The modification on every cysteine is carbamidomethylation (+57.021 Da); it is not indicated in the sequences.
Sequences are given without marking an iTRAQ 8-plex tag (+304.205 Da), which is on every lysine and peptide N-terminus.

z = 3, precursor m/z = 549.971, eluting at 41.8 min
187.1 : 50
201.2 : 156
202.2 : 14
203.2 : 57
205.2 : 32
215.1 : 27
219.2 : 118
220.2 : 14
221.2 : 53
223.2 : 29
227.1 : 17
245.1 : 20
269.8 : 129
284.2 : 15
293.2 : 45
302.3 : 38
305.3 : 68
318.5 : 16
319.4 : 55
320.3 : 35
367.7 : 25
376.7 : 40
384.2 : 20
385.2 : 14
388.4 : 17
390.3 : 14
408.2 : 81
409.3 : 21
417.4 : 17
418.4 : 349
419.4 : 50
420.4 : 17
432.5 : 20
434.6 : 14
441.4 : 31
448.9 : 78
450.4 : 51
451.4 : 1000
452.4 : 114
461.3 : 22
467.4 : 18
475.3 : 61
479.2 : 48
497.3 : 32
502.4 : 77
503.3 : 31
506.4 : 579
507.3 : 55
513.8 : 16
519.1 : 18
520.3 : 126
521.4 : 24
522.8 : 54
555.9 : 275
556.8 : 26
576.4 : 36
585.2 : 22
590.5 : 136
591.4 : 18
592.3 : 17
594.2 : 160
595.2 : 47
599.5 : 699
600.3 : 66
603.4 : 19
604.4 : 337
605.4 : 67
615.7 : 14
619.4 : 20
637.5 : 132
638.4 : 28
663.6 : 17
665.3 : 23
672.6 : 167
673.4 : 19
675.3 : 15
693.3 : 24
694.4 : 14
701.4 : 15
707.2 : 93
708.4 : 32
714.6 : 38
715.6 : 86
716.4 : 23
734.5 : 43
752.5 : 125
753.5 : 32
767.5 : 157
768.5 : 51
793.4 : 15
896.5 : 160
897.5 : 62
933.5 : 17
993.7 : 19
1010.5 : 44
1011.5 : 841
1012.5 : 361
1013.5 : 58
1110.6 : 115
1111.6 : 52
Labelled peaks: 269.8 = y2(2+), 376.7 = y4(2+), 418.4 = b1, 419.4 = b1+i, 441.4 = y5(2+), 448.9 = b5(2+), 451.4 = y1, 452.4 = y1+i, 475.3 = b2, 506.4 = b6(2+), 520.3 = y2-H2O, 522.8 = y6(2+), 555.9 = b7(2+), 576.4 = a3, 590.5 = b8-H2O(2+), 599.5 = b8(2+), 604.4 = b3, 605.4 = b3+i, 637.5 = y3, 638.4 = y3+i, 734.5 = y4-H2O, 752.5 = y4, 753.5 = y4+i, 767.5 = b4, 768.5 = b4+i, 896.5 = b5, 897.5 = b5+i, 1011.5 = b6, 1012.5 = b6+i, 1110.6 = b7, 1111.6 = b7+i
Putative peptide: LGEYEDVSK
Assignment confidence: high
Explained intensity: 71% | Backbone bonds with an ion: 8 of 8 | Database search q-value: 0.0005 | Order not fixed by the main ion series: none

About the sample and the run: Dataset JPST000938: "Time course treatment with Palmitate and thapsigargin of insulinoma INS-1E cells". Material from Rattus rattus was analysed. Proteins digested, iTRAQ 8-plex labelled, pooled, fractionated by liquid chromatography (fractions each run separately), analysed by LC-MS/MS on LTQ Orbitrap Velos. Recorded for this sample: material: INS-1E insulinoma cells; strain: INS-1E. The sample was digested using trypsin. The instrument was LTQ Orbitrap Velos, and the fragmentation method was CID. Low-resolution MS/MS; allow 0.5 m/z on fragment masses.